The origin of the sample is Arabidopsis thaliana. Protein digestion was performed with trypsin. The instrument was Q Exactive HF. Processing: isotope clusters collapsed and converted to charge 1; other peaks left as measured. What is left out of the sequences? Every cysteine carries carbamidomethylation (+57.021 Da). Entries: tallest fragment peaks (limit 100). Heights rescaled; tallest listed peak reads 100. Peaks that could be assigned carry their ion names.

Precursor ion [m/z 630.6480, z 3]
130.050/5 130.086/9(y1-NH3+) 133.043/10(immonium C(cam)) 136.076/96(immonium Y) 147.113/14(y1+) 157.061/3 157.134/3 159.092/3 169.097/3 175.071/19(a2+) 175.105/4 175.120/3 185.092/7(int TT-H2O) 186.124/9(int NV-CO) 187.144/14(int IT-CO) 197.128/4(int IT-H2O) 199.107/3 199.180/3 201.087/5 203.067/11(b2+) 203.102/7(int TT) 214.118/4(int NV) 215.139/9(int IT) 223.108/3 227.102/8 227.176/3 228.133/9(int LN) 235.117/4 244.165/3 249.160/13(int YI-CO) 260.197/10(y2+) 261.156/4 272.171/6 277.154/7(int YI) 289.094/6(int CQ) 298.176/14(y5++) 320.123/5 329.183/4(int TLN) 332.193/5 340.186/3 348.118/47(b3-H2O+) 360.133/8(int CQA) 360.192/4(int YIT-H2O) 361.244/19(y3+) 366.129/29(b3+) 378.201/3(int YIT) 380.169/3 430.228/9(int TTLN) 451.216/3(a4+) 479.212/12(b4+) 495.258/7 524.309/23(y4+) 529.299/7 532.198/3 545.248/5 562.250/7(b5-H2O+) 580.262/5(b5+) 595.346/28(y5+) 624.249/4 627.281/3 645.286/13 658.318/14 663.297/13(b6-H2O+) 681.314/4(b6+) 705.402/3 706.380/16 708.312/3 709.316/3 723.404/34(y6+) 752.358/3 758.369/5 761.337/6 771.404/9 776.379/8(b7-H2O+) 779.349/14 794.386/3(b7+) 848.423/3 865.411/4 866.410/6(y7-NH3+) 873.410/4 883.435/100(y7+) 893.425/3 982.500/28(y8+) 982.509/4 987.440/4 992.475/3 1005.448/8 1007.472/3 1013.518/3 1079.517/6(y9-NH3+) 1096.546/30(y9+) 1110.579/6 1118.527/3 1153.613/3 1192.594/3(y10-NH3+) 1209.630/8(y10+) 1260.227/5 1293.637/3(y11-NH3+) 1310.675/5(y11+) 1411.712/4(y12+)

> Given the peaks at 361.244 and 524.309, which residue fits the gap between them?
Measured gap 163.065 versus residue mass 163.063: a match to tyrosine (Y).

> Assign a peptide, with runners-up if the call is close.
1. DSYITTLNVCQAYTLK	secure